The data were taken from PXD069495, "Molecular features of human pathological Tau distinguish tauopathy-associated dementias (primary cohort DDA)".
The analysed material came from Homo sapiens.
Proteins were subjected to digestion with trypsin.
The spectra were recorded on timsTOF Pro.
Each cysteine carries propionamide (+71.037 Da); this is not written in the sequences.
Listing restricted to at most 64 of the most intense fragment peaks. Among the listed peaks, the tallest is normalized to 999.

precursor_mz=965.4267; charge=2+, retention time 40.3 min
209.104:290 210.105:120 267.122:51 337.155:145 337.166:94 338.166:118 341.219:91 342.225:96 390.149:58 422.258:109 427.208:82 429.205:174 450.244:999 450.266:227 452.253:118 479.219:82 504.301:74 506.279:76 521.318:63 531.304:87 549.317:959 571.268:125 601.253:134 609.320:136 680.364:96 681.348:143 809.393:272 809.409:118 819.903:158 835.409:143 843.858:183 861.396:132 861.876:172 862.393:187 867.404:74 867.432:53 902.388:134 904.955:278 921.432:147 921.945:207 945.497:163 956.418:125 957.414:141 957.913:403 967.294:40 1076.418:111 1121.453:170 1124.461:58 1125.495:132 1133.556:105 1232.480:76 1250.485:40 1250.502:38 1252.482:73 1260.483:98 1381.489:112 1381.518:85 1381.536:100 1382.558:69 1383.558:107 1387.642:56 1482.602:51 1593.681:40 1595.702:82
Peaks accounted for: 427.208 -> y3 +HDR, 601.253 -> y4 +C, 1121.453 -> y8, 1250.502 -> y9 +E, 1381.536 -> y10 +M, 1593.681 -> y12 +LV, 861.396 -> y13 2+ +Q, 209.104 -> b2 +AH, 337.166 -> b3 +Q, 450.244 -> b4 +L, 549.317 -> b5 +V, 680.364 -> b6 +M, 809.393 -> b7 +E, 1232.480 -> y9-H2O, 531.304 -> b5-H2O, 1125.495 -> b10-H2O, 521.318 -> a5, 956.418 -> p-H2O 2+, 341.219 -> internal QLV
Peptide: AHQLVMEGYNWCHDR 99%
Monoisotopic mass: 1928.8410 Da
Cleavages seen: 8 of 14
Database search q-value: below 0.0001
Neutral mass: 1928.839 Da